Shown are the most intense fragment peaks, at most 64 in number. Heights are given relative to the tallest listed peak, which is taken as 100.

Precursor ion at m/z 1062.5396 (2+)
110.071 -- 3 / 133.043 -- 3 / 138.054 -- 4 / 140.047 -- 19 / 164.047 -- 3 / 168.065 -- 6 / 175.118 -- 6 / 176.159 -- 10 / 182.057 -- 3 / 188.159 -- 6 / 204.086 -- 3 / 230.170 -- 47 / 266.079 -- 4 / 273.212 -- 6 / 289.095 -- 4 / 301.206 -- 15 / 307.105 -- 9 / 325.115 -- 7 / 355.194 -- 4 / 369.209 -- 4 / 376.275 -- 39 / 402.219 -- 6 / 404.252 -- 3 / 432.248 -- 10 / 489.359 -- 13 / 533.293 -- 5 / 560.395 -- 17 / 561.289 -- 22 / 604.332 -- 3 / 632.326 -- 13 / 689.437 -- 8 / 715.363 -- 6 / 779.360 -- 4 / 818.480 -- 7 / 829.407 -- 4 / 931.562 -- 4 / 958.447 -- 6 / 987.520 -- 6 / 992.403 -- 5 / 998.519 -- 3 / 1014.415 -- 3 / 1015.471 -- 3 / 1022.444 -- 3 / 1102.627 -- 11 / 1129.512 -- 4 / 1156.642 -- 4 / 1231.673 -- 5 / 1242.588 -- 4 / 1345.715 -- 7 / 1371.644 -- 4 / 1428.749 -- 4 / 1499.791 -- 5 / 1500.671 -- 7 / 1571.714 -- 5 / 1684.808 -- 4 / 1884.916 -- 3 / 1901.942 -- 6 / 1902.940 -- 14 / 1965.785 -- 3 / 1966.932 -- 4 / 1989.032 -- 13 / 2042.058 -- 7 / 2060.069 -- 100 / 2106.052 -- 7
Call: [+229.1629]-AMEAM[+15.9949]NEGNLEEAIK[+229.1629] 99%
Mods: a TMT 6/10/11-plex tag on the N-terminus, oxidation on M5 and a TMT 6/10/11-plex tag on K15
Calculated mass: 2123.0644 Da
Explained intensity: 51%
Cleavages seen: 13 of 14
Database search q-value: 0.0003
Protein's organism: Nematostella vectensis
Residues whose order the peaks leave open: G8-N9
Annotation: 376.275 = y1; 489.359 = y2; 560.395 = y3; 689.437 = y4; 818.480 = y5; 931.562 = y6; 1102.627 = y8; 1231.673 = y9; 1345.715 = y10; 301.206 = b1; 432.248 = b2; 561.289 = b3; 632.326 = b4; 779.360 = b5; 1022.444 = b7; 1428.749 = y11-CH4SO; 1499.791 = y12-CH4SO; 715.363 = b5-CH4SO; 829.407 = b6-CH4SO; 958.447 = b7-CH4SO; 1015.471 = b8-CH4SO; 1129.512 = b9-CH4SO; 1242.588 = b10-CH4SO; 1371.644 = b11-CH4SO; 1500.671 = b12-CH4SO; 1571.714 = b13-CH4SO; 1684.808 = b14-CH4SO; 273.212 = a1; 404.252 = a2; 533.293 = a3; 604.332 = a4; 230.170 = whole tag

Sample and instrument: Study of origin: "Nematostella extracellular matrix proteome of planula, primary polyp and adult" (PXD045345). The analysed material came from Nematostella vectensis. Enzyme used for proteolysis: trypsin. Measurements were performed with Q Exactive as the instrument.